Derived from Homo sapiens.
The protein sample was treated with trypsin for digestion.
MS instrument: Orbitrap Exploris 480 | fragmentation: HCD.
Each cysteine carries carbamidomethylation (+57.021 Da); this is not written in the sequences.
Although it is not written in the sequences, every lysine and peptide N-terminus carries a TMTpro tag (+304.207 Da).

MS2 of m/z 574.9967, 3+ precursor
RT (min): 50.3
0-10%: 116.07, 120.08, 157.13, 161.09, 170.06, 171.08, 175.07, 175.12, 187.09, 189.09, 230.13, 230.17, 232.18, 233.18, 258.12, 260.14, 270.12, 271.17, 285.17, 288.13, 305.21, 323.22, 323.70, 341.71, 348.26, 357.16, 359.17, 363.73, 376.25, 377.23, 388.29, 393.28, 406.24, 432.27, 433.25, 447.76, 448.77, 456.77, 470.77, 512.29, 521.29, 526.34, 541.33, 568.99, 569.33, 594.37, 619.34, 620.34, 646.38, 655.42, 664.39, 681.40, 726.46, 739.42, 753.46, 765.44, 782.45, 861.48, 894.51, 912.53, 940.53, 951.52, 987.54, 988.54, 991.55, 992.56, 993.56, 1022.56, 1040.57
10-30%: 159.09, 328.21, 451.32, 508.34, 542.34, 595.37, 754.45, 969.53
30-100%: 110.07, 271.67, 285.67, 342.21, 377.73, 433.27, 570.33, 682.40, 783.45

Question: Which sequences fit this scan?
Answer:
- AGHIAWTSSGK: high, 99%

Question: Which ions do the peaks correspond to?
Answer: 110.07 (imm H) | 159.09 (imm W) | 161.09 (int TS-CO) | 171.08 (int TS-H2O) | 175.07 (int SS) | 189.09 (int TS) | 230.13 (int AW-CO) | 258.12 (int AW) | 260.14 (int WT-CO) | 270.12 (int WT-H2O) | 285.67 (b3++) | 288.13 (int WT) | 305.21 (intact tag) | 341.71 (y4++) | 342.21 (b4++) | 348.26 (a1+) | 359.17 (int AWT) | 376.25 (b1+) | 377.73 (b5++) | 433.27 (b2+) | 451.32 (y1+) | 470.77 (b6++) | 508.34 (y2+) | 512.29 (b7-H2O++) | 521.29 (b7++) | 542.34 (a3+) | 568.99 (precursor-H2O+++) | 570.33 (b3+) | 595.37 (y3+) | 664.39 (y4-H2O+) | 682.40 (y4+) | 726.46 (a5+) | 754.45 (b5+) | 765.44 (y5-H2O+) | 783.45 (y5+) | 912.53 (a6+) | 940.53 (b6+) | 951.52 (y6-H2O+) | 969.53 (y6+) | 1022.56 (y7-H2O+) | 1040.57 (y7+)

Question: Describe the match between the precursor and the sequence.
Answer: The m/z should be 574.9976 in theory, so the error is -1.6 ppm.

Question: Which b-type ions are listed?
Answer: b1, b2, b3, b4, b5, b6 and b7.

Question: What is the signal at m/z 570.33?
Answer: mz=570.33; ion=b3+; description=the first 3 residues (AGH), charge 1+

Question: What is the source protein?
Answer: Apolipoprotein B-100 (APOB, P04114), residues 2916 to 2926.